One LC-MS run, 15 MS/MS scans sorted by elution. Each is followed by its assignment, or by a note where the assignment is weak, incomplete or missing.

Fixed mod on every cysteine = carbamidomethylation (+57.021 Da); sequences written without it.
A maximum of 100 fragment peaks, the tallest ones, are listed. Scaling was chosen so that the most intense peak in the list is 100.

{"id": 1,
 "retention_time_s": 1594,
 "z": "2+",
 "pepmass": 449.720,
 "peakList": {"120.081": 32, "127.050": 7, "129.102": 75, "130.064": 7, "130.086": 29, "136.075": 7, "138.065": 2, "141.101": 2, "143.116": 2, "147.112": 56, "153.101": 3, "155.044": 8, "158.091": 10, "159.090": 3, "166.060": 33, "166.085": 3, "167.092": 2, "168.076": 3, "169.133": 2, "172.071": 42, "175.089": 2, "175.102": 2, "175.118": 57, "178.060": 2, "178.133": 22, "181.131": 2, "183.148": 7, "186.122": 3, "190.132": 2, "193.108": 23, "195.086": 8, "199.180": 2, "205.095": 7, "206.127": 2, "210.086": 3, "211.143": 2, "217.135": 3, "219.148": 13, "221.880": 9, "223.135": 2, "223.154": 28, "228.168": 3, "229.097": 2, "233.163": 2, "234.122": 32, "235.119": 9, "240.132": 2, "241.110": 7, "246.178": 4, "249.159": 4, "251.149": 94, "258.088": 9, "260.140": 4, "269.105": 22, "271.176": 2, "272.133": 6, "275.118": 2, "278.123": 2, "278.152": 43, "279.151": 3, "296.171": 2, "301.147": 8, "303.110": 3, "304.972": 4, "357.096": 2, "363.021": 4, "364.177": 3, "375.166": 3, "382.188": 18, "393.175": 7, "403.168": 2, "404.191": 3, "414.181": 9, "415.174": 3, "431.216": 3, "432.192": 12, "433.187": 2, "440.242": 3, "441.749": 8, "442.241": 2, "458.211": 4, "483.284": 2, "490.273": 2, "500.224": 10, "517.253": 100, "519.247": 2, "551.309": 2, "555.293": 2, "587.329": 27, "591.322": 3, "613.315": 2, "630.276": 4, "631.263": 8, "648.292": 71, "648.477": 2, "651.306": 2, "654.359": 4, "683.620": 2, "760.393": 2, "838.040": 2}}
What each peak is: 175.118 = y1+ +R, 517.253 = y4+ +PMN, 648.292 = y5+ +M, 393.175 = y6++ +H, 251.149 = b2+ +LH, 382.188 = b3+ +M, 158.091 = y1-NH3+, 272.133 = y2-NH3+, 500.224 = y4-NH3+, 631.263 = y5-NH3+, 364.177 = b3-H2O+, 223.154 = a2+
Ranking:
* LHMPMNR (uncertain, 50%)

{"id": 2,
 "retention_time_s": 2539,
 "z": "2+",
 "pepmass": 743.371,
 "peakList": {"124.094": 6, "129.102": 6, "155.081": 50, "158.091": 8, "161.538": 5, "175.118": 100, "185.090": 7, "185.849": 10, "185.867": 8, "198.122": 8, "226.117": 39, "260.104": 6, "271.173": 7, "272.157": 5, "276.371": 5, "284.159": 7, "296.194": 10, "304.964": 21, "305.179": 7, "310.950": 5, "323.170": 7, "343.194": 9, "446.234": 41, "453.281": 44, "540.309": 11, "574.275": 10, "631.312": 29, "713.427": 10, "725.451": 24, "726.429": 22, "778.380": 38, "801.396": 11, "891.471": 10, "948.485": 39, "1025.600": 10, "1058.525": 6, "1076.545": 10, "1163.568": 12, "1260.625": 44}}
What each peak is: none made
Ranking: none found

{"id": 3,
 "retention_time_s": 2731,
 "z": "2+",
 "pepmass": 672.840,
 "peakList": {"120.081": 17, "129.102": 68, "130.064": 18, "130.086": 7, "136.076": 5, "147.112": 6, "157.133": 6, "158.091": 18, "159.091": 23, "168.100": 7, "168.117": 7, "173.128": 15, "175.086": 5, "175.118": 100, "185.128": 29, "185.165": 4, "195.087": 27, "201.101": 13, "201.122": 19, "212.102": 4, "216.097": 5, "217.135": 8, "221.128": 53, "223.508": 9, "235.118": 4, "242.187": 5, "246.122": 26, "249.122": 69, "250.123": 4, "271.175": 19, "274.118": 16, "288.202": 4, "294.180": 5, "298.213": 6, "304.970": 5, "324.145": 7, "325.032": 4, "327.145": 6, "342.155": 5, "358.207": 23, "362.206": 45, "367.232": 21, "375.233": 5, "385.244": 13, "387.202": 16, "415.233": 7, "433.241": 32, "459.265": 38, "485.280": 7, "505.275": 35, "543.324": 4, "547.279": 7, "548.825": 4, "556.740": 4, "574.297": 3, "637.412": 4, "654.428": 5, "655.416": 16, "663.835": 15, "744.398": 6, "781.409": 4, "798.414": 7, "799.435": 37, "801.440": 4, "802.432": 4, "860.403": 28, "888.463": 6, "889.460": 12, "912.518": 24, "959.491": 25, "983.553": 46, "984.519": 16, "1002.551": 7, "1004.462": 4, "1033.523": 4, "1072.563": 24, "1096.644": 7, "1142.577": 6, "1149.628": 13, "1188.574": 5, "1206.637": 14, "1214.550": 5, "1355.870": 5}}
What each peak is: 175.118 = y1+ +R, 547.279 = y3+ +WW, 860.403 = y6+ +PSE, 201.122 = b2+ +IS, 485.280 = b4+ +QR, 798.414 = b7+ +PSE, 158.091 = y1-NH3+, 1214.550 = y9-NH3+, 173.128 = a2+, 663.835 = prec-H2O++, 159.091 = imm. W
Ranking:
* ISQRPSEWWR (outside chance, 30%)

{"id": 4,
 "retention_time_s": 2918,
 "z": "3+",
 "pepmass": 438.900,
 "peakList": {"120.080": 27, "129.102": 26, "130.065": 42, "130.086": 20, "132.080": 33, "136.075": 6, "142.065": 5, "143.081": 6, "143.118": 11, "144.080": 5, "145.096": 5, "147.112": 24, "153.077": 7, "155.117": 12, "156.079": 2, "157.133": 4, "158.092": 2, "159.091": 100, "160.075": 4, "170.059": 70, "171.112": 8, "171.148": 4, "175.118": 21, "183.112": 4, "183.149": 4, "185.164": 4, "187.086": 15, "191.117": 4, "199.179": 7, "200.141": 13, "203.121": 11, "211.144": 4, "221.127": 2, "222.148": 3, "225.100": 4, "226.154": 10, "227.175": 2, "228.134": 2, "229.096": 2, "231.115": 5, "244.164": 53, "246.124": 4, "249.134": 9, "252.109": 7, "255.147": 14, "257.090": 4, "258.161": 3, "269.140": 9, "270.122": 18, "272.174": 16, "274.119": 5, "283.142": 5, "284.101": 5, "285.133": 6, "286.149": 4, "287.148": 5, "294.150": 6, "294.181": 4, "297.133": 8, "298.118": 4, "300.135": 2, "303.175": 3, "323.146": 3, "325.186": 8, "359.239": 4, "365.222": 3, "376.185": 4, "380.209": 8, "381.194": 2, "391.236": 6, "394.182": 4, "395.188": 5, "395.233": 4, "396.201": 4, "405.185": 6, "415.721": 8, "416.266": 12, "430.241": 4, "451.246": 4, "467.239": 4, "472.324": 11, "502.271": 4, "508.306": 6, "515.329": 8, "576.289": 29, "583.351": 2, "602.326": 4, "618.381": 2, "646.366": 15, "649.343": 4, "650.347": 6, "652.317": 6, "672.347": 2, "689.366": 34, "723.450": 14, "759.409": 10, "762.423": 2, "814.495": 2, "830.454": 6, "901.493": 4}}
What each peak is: 147.112 = y1+ +K, 294.181 = y2+ +F, 395.233 = y3+ +T, 508.306 = y4+ +I, 759.409 = y7+ +GGH, 380.209 = y7++, 830.454 = y8+ +A, 901.493 = y9+ +A, 451.246 = y9++, 129.102 = y1-H2O+, 130.086 = y1-NH3+, 297.133 = b2-H2O+, 298.118 = b2-NH3+, 396.201 = b3-H2O+, 467.239 = b4-H2O+, 652.317 = b7-H2O+, 395.188 = b8-H2O++, 576.289 = b11-NH3++, 287.148 = a2+, 252.109 = int GGH, 323.146 = int AGGH, 120.080 = imm. F, 159.091 = imm. W
Ranking:
* QWVAAGGHITFK (secure, 99%)

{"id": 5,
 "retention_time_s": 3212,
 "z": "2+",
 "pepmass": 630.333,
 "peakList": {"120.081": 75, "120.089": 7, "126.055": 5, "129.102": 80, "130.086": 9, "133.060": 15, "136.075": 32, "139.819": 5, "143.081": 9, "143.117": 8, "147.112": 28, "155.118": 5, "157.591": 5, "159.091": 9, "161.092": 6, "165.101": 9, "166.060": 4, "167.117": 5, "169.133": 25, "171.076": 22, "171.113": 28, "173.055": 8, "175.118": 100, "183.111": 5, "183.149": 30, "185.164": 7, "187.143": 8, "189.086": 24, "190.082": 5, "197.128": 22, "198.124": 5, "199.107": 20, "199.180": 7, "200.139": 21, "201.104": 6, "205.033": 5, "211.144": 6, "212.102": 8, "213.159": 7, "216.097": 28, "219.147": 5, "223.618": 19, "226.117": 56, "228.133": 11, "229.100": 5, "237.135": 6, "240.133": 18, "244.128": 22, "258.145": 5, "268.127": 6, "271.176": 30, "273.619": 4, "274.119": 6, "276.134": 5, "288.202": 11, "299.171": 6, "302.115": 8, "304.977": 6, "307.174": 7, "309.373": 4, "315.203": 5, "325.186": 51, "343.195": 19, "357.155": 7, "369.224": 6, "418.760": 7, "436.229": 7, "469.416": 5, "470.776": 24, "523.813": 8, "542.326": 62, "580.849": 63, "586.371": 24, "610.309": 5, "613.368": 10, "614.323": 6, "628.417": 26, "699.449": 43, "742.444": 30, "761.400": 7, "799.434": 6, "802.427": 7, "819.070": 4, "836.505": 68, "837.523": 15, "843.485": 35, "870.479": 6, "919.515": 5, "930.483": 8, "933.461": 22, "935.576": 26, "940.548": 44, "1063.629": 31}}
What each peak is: 147.112 = y1+ +K, 542.326 = y5+, 742.444 = y7+ +SL, 843.485 = y8+ +T, 940.548 = y9+ +P, 470.776 = y9++, 189.086 = b2+ +ST, 129.102 = y1-H2O+, 130.086 = y1-NH3+, 200.139 = y2-H2O+, 171.076 = b2-H2O+, 302.115 = b3-H2O+, 161.092 = a2+
Ranking:
* STMPTSLPNLAK (probable, 95%)
Likely also present: VPQVHALNILR (2+, m/z 630.38): 175.118 = y1+, 197.128 = b2+, 288.202 = y2+, 325.186 = b3+, 628.417 = y5+, 699.449 = y6+, 836.505 = y7+, 935.576 = y8+, 1063.629 = y9+

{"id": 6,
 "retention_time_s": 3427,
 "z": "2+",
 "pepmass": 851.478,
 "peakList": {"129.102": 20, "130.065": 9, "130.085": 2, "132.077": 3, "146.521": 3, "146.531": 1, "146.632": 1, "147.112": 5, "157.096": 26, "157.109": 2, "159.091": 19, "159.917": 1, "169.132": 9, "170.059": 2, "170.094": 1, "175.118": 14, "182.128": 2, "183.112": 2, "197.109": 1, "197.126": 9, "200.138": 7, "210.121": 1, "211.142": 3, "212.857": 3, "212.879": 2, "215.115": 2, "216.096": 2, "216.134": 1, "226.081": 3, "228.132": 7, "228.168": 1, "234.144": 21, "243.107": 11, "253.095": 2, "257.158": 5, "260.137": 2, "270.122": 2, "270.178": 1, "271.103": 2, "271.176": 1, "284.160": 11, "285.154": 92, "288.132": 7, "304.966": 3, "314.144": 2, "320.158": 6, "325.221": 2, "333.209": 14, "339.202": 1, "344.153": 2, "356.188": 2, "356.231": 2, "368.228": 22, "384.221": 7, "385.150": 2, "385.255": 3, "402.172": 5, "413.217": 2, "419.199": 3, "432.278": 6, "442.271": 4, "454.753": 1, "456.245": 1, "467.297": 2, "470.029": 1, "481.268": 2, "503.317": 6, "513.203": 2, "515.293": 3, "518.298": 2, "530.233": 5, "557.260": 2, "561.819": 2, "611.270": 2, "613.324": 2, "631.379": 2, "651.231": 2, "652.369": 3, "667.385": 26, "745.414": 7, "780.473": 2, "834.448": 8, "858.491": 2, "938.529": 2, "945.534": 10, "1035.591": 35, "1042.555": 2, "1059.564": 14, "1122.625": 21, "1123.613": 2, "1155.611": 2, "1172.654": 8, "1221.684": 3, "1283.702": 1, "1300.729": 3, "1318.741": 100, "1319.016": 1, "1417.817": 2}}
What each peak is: 175.118 = y1+ +R, 442.271 = y4+ +PVA, 780.473 = y7+ +IPQ, 938.529 = y9+ +GT, 518.298 = y10++ +P, 1122.625 = y11+ +S, 561.819 = y11++, 1221.684 = y12+ +V, 1318.741 = y13+ +P, 1417.817 = y14+ +V, 157.096 = b2+ +GV, 285.154 = b3+ +Q, 384.221 = b4+ +V, 481.268 = b5+ +P, 667.385 = b7+ +VS, 1035.591 = b11+, 157.109 = y1-H2O+, 1300.729 = y13-H2O+, 129.102 = a2+, 257.158 = a3+, 169.132 = int VP-CO, 197.126 = int VP, 200.138 = int VQ-CO, 211.142 = int IP, 228.132 = int VQ, 284.160 = int PVS, 339.202 = int IPQ
Ranking:
* GVQVPVSPGTIPQPVAR (secure, 99%)
Likely also present: WTNQLNSLNQAVVSK (2+, m/z 851.44): 147.112 = y1+, 234.144 = y2+, 288.132 = b2+, 333.209 = y3+, 402.172 = b3+, 432.278 = y4+, 503.317 = y5+, 530.233 = b4+, 745.414 = y7+, 945.534 = y9+, 1172.654 = y11+

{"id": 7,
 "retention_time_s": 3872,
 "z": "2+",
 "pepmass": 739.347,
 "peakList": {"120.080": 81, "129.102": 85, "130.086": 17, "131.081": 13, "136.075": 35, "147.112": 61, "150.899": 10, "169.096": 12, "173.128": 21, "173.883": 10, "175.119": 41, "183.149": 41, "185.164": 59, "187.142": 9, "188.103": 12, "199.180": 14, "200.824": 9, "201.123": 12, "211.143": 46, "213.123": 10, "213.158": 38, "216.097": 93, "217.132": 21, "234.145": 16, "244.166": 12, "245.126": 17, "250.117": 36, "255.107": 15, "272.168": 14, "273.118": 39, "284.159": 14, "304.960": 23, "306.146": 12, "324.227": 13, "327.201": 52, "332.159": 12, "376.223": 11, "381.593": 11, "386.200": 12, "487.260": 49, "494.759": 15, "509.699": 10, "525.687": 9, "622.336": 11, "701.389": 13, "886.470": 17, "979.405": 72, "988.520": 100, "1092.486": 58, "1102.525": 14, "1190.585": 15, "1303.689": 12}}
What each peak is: none made
Ranking: no confident match

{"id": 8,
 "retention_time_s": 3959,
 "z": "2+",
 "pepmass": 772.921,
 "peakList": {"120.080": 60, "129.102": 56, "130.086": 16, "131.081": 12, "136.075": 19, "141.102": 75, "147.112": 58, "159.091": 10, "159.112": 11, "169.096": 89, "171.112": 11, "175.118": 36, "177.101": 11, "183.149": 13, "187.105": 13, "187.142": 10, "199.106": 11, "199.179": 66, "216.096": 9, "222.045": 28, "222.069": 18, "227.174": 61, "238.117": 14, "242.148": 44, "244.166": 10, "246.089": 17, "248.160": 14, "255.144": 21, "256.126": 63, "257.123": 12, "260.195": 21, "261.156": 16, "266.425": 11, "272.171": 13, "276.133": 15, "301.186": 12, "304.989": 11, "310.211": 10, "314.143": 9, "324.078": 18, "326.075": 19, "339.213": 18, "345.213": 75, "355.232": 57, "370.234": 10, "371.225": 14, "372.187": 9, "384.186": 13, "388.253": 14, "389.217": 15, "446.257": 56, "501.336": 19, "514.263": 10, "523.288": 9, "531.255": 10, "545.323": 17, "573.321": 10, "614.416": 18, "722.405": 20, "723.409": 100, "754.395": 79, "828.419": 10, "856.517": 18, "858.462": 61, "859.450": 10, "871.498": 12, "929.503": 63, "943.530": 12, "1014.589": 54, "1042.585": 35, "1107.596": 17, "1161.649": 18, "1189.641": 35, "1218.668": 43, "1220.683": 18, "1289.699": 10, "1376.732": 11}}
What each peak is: none made
Ranking: unidentified

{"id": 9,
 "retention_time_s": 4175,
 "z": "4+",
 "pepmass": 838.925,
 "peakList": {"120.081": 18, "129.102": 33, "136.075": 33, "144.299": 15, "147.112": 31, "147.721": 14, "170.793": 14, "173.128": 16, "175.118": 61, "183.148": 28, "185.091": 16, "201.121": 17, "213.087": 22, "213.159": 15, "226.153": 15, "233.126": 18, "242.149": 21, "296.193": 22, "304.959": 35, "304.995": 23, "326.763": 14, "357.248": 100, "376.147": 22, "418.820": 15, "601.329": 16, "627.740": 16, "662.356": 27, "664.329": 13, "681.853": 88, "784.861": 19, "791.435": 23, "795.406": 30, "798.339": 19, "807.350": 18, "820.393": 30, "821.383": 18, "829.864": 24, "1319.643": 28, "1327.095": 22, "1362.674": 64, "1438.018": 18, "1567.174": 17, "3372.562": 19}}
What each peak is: none made
Ranking: no confident match

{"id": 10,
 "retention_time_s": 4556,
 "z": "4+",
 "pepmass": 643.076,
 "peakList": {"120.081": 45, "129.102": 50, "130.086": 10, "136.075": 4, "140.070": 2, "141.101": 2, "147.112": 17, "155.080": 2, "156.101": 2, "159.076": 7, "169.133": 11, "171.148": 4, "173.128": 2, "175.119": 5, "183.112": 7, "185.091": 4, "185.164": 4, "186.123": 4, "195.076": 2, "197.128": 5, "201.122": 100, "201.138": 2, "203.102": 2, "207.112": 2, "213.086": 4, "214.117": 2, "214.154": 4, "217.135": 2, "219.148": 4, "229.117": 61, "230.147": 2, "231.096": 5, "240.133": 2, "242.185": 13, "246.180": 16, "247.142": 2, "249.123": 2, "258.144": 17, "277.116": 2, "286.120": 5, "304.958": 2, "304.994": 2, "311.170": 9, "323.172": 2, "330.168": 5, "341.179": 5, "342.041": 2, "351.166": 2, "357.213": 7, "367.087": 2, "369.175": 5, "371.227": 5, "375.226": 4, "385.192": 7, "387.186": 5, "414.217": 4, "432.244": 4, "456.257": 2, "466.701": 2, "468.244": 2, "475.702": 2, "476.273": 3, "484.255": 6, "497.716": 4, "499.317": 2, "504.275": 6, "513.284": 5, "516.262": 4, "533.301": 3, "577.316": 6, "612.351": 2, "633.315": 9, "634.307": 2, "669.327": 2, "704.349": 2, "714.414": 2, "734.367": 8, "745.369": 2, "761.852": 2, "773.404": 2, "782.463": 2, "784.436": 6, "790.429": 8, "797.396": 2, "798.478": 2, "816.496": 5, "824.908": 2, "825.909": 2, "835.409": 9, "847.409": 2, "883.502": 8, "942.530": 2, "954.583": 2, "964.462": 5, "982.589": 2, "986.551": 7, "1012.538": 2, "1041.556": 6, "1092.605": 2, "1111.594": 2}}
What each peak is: none made
Ranking: not identified

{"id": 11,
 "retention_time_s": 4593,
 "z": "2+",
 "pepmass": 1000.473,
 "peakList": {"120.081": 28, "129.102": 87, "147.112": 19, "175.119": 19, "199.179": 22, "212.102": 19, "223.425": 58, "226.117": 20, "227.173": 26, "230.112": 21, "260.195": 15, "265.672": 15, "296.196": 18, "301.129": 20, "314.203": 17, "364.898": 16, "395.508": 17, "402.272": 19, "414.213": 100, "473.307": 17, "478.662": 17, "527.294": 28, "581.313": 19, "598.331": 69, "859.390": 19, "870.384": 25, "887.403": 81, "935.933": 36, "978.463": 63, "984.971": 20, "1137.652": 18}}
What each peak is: none made
Ranking: unidentified

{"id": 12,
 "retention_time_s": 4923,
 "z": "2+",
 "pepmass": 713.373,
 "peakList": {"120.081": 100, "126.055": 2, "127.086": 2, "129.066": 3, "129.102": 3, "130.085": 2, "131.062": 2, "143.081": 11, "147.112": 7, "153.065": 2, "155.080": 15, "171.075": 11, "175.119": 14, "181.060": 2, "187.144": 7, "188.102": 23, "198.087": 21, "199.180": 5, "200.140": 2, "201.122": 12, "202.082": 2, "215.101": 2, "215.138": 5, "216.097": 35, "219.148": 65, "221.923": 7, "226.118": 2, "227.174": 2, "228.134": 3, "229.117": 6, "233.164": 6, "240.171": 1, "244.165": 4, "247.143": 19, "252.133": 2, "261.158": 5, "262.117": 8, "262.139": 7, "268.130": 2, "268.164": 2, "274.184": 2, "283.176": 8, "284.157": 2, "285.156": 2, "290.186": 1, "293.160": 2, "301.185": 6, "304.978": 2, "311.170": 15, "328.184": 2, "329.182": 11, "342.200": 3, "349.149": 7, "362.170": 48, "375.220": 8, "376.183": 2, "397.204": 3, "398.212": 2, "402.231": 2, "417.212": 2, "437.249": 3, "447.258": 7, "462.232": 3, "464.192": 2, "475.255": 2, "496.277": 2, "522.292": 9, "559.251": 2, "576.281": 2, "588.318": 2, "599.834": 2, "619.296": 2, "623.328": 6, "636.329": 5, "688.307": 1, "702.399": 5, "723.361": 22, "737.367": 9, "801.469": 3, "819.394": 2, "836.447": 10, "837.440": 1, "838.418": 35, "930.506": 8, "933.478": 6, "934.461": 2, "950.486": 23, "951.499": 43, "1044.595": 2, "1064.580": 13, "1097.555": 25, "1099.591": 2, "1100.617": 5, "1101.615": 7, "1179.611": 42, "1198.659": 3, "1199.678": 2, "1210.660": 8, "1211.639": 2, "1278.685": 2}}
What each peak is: 175.119 = y1+ +R, 274.184 = y2+ +V, 437.249 = y3+ +Y, 623.328 = y4+ +W, 737.367 = y5+ +N, 838.418 = y6+ +T, 951.499 = y7+ +L, 1064.580 = y8+ +I, 1179.611 = y9+ +D, 1278.685 = y10+ +V, 247.143 = b2+ +FV, 362.170 = b3+ +D, 475.255 = b4+ +I, 933.478 = y7-H2O+, 934.461 = y7-NH3+, 219.148 = a2+, 447.258 = a4+, 187.144 = int LT-CO, 188.102 = int TN-CO, 198.087 = int TN-H2O, 199.180 = int IL-CO, 201.122 = int DI-CO, 215.101 = int VD, 215.138 = int LT, 216.097 = int TN, 227.174 = int IL, 229.117 = int DI, 311.170 = int LTN-H2O, 328.184 = int VDI, 329.182 = int LTN, 342.200 = int DIL, 464.192 = int NWY, 120.081 = imm. F
Ranking:
* FVDILTNWYVR (secure, 99%)

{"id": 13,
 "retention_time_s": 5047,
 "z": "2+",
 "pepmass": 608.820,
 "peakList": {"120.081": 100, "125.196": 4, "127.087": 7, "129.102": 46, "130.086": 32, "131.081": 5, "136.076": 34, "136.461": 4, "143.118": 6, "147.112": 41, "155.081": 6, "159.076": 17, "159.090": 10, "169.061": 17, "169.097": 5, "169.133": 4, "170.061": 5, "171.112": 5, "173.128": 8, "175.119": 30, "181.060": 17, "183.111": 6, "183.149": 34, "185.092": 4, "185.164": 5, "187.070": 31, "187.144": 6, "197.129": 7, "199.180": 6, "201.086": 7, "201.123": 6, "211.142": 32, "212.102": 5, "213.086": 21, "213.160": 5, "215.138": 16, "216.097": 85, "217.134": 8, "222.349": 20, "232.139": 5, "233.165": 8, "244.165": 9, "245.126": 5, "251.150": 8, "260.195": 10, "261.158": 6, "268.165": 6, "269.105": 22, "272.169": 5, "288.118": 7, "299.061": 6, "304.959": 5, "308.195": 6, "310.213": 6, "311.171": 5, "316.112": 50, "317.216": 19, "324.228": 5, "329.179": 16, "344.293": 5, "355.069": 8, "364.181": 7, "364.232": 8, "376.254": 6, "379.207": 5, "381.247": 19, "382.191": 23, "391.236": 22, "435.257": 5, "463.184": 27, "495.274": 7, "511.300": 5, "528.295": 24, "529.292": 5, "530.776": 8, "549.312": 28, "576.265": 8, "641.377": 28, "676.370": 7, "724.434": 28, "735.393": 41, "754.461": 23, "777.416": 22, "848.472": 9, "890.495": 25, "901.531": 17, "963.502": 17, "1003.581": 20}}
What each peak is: none made
Ranking: not identified

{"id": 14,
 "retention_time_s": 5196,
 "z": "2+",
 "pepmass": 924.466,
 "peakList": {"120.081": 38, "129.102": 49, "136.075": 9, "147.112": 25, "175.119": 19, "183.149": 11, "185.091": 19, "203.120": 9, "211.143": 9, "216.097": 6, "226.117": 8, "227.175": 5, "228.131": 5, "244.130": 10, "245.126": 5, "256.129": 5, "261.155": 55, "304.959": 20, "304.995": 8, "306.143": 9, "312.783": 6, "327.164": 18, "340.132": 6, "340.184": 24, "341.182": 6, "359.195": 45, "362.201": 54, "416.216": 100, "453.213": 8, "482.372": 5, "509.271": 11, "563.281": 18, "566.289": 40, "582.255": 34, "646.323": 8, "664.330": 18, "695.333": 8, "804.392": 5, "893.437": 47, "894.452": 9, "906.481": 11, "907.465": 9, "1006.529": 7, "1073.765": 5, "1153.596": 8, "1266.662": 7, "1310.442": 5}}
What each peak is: 175.119 = y1+ +R, 893.437 = y8+, 1006.529 = y9+ +L, 1153.596 = y10+ +F, 1266.662 = y11+ +L, 340.132 = b3+ +(pyro)-QMP, 453.213 = b4+ +I, 582.255 = b5+ +E, 695.333 = b6+ +L, 306.143 = int FSA, 340.184 = int PIE, 120.081 = imm. F
Ranking:
* (pyro)-QMPIELFLPFSATSQR (probable, 90%)

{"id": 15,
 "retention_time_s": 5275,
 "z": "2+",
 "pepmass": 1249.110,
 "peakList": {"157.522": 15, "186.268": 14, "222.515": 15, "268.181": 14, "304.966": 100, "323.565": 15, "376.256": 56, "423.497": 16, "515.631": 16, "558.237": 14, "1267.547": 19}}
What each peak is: none made
Ranking: not identified

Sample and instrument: Sampled organism(s): Mus musculus. The sample: material: male germ cells; fraction: fraction 5. Digestion of the proteins employed trypsin. These are HCD spectra acquired on Q Exactive HF.